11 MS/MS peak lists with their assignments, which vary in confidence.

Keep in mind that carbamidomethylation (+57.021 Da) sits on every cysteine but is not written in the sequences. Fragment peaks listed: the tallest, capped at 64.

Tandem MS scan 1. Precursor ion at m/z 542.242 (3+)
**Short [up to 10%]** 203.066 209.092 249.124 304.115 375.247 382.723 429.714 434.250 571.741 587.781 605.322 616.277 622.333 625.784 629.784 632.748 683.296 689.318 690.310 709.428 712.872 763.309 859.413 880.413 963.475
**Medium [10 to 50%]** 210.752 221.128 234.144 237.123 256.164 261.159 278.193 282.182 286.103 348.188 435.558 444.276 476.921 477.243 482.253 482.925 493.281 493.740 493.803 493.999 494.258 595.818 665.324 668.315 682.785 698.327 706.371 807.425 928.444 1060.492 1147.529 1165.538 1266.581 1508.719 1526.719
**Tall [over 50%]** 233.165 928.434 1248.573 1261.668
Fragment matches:
- y2, 234.144
- y3, 348.188
- y5, 605.322
- y6, 706.371
- y7, 807.425
- y12^2, 682.785
- b2, 261.159
- y9-H3PO4, 963.475
- y11-H3PO4, 1165.538
- y12-H3PO4, 1266.581
- a2, 233.165
- int(TSD-H2O), 286.103
- int(TSD), 304.115
Putative peptide: LFTSDSS[+79.9663]TTKENSK, probability 35%; or LFTSDS[+79.9663]STTKENSK, probability 30%; or LFTS[+79.9663]DSSTTKENSK, probability 20%; or LFT[+79.9663]SDSSTTKENSK, probability 10%
Observed mass: 1623.704 Da

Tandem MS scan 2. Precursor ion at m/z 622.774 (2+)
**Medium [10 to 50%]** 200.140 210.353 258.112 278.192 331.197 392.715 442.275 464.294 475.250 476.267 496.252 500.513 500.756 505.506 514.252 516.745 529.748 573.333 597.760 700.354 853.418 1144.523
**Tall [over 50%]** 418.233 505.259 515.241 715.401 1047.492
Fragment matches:
- y3, 331.197
- y4, 418.233
- y5, 505.259
- y7, 715.401
- y8-H3PO4^2, 392.715
- b3-H2O, 258.112
Putative peptide: TSSSS[+79.9663]PLSSPSK, probability 65%; or TSS[+79.9663]SSPLSSPSK, probability 10%; or TS[+79.9663]SSSPLSSPSK, probability 10%; or another sequence or form, probability 15%
Observed mass: 1243.533 Da

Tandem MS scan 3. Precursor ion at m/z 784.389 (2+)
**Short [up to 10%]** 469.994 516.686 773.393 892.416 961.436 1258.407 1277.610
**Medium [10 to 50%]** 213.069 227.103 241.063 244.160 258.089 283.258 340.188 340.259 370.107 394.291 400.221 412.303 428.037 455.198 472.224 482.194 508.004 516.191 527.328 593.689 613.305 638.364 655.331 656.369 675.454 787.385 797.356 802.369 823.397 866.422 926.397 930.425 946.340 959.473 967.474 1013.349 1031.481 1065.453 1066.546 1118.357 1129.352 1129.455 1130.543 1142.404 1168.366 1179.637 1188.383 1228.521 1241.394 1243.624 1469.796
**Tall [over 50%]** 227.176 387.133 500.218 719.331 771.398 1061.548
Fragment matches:
- y5, 719.331
- y8, 1129.455
- y9, 1228.521
- b2, 227.176
- b3, 340.259
- y5-CH4SO, 655.331
- y6-H3PO4, 802.369
- y7-H3PO4, 930.425
- y8-H3PO4, 1031.481
- y8-CH4SO, 1065.453
- y9-H3PO4, 1130.543
- y10-H3PO4, 1243.624
- y10-CH4SO, 1277.610
Putative peptide: ILIVTQT[+79.9663]PHYM[+15.9949]R, probability 99%
Modifications: phosphorylation on T7 and oxidation on M11; Formula: C67H111N18O21PS; Calculated mass: 1566.7630 Da; Observed mass: 1566.763 Da

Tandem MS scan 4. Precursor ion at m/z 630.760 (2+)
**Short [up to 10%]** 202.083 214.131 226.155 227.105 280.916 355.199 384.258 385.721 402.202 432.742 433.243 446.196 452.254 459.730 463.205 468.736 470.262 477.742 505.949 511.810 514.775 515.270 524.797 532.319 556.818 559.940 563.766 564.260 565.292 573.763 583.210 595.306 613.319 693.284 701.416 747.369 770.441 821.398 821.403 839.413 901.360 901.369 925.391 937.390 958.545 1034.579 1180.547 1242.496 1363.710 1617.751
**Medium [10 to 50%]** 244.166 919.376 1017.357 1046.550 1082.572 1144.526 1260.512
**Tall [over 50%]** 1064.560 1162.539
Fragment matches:
- y2, 244.166
- y4, 470.262
- b2, 214.131
- b8, 1017.357
- y2-H2O, 226.155
- y3-H2O, 355.199
- y4-H2O, 452.254
- b6-H3PO4, 693.284
- b8-H3PO4, 919.376
- parent, 1260.512
Putative peptide: RGS[+79.9663]RSS[+79.9663]PEPK, probability 45%; or RGSRS[+79.9663]S[+79.9663]PEPK, probability 40%; or RGS[+79.9663]RS[+79.9663]SPEPK, probability 5%
Observed mass: 1259.505 Da

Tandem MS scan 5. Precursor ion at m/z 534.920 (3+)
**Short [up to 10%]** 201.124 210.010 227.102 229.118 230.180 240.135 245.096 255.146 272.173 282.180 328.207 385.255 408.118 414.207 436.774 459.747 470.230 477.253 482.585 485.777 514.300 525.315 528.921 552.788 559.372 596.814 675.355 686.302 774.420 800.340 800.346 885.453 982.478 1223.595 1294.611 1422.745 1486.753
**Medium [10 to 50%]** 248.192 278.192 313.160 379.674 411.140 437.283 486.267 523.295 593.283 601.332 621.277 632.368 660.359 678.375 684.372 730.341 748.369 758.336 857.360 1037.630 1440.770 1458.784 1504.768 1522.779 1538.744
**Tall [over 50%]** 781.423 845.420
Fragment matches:
- y2, 272.173
- y3, 385.255
- y4, 514.300
- y5, 601.332
- y6, 748.369
- y7, 845.420
- y8, 982.478
- y10^2, 596.814
- b3, 411.140
- b5, 621.277
- b6, 758.336
- b6^2, 379.674
- y2-NH3, 255.146
- y6-CH4SO, 684.372
- y7-CH4SO, 781.423
- y7-H2O^2, 414.207
- b3-H3PO4, 313.160
- b5-H3PO4, 523.295
- b6-H3PO4, 660.359
- a5, 593.283
- a6, 730.341
- parent-H2O^3, 528.921
Putative peptide: SRS[+79.9663]PLHPM[+15.9949]SEIPR, probability 75%; or S[+79.9663]RSPLHPM[+15.9949]SEIPR, probability 25%
Observed mass: 1601.738 Da

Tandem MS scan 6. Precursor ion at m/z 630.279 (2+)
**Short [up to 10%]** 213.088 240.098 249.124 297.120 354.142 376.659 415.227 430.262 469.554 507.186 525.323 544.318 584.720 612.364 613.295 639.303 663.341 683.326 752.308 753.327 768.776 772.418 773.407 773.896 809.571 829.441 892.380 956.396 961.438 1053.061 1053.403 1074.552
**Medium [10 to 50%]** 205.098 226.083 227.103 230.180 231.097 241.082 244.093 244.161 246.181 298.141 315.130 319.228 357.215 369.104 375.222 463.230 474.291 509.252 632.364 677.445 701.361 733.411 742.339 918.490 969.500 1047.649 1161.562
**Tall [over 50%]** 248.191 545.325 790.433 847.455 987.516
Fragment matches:
- y2, 246.181
- y3, 375.222
- y4, 474.291
- y5, 545.325
- y6, 632.364
- y7, 733.411
- y8, 790.433
- y9, 847.455
- y10, 918.490
- y3-H2O, 357.215
- y8-H2O, 772.418
- y8-NH3, 773.407
- y9-H2O, 829.441
- y9-H2O^2, 415.227
- y11-H3PO4, 987.516
- y12-H3PO4, 1074.552
- b3-H3PO4, 244.093
- b4-H3PO4, 315.130
Putative peptide: SSS[+79.9663]AGGTSAVEVK, probability 50%; or SS[+79.9663]SAGGTSAVEVK, probability 30%; or S[+79.9663]SSAGGTSAVEVK, probability 15%
Observed mass: 1258.543 Da

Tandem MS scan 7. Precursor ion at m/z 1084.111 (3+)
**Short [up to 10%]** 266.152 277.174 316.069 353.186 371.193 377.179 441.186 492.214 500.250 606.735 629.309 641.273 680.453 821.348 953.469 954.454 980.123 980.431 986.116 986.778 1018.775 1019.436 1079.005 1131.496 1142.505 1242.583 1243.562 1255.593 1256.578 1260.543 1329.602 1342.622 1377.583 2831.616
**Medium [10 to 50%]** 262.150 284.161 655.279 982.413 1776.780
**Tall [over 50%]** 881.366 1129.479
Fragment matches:
- y2, 262.150
- y3, 377.179
- y4, 492.214
- y5, 655.279
- y7, 881.366
- y7^2, 441.186
- y8, 982.413
- y9, 1129.479
- y10, 1242.583
- y11, 1329.602
- b3, 284.161
- b4, 371.193
- b11, 1142.505
- b12, 1255.593
- b13, 1342.622
- b3-H2O, 266.152
- b4-H2O, 353.186
- b5-H2O, 500.250
Putative peptide: SPVSFSPTDHSLSTS[+79.9663]S[+79.9663]GSSIFTPEYDDSR, probability 20%; or SPVSFSPTDHSLSTSS[+79.9663]GS[+79.9663]SIFTPEYDDSR, probability 15%; or SPVSFSPTDHSLSTS[+79.9663]SGS[+79.9663]SIFTPEYDDSR, probability 15%; or SPVSFSPTDHSLST[+79.9663]SS[+79.9663]GSSIFTPEYDDSR, probability 10%; or another sequence or form, probability 40%
Observed mass: 3249.311 Da

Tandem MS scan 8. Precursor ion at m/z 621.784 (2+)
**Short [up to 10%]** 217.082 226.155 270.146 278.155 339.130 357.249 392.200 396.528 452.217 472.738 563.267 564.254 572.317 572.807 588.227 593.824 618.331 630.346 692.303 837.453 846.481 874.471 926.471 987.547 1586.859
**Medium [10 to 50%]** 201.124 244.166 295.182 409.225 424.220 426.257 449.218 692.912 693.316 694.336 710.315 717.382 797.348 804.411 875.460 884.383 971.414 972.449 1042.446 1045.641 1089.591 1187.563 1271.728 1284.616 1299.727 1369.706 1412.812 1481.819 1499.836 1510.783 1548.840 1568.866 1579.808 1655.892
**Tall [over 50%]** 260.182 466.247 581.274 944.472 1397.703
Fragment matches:
- y2, 244.166
- y3, 357.249
- y6, 630.346
- y7, 717.382
- y8, 804.411
- y10, 1042.446
- b2, 201.124
- y2-H2O, 226.155
- y10-H3PO4, 944.472
- y10-H3PO4^2, 472.738
- b3-H3PO4, 270.146
Putative peptide: TVS[+79.9663]ASSTGDLPK, probability 85%; or another sequence or form, probability 15%
Modifications: phosphorylation on S3; Formula: C48H84N13O23P; Calculated mass: 1241.5541 Da; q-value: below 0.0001; Observed mass: 1241.553 Da

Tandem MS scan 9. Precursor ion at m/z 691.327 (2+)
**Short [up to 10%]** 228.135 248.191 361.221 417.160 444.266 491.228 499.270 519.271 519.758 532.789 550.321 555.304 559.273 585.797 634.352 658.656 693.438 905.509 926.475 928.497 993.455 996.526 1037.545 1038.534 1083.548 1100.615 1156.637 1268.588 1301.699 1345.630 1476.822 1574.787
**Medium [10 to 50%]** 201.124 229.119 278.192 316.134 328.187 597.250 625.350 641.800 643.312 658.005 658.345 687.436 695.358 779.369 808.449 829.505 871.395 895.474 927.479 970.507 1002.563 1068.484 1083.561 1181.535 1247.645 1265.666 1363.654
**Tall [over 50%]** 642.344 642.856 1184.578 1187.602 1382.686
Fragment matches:
- y3, 361.221
- y5, 555.304
- y9, 993.455
- y11, 1181.535
- b2, 201.124
- y7-H3PO4, 695.358
- y8-H3PO4, 808.449
- y9-H3PO4, 895.474
- y10-H3PO4, 996.526
- y12-H3PO4^2, 585.797
- parent-H3PO4^2, 642.344
Putative peptide: LSSTSLAS[+79.9663]GHSVR, probability 80%; or LSSTS[+79.9663]LASGHSVR, probability 15%
Observed mass: 1380.639 Da

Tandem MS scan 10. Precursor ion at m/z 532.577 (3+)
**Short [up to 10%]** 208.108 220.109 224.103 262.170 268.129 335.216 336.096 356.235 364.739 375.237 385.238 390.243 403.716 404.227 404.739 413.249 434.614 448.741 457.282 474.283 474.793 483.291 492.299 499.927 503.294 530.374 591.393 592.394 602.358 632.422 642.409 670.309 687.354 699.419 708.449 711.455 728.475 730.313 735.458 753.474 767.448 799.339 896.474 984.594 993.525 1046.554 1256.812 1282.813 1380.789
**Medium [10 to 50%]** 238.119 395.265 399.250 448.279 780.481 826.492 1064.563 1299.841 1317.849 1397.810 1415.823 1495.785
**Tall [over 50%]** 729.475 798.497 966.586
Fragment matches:
- y3, 375.237
- y4, 503.294
- y5, 602.358
- y6, 699.419
- b6, 730.313
- b7-H3PO4, 799.339
- parent-H3PO4^3, 499.927
Putative peptide: SDQRENS[+79.9663]PVQSIR, probability 90%
Modifications: phosphorylation on S7; Formula: C60H103N22O27P; Calculated mass: 1594.7101 Da; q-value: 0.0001; Observed mass: 1594.709 Da

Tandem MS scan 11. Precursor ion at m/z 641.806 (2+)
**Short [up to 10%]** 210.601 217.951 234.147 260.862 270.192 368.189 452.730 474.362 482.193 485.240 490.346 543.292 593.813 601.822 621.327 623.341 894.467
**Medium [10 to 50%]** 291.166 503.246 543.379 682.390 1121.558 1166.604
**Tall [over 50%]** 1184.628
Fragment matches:
- y2, 234.147
- y3, 291.166
- y5, 503.246
- b2, 270.192
- y5-H2O, 485.240
- b6-H3PO4, 682.390
- b8-H3PO4, 894.467
Putative peptide: LRESLT[+79.9663]PDGSK, probability 75%; or LRES[+79.9663]LTPDGSK, probability 15%
Observed mass: 1281.597 Da

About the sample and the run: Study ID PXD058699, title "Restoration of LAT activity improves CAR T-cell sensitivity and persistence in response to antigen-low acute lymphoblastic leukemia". Material from Homo sapiens was analysed. The study asks why CD22BBz CAR T-cells respond poorly to antigen-low leukemia, using SILAC phosphoproteomics. CD22BBz CAR Jurkat cells were co-incubated for 15 minutes with NALM6 cells expressing wild-type or low CD22. Heavy and light CAR-Jurkat cells were mixed per replicate, with label-flip in two of four replicates. The sample was digested using trypsin. Run on Q Exactive HF-X. Fragment peaks have been charge-reduced to 1+ wherever their charge could be determined.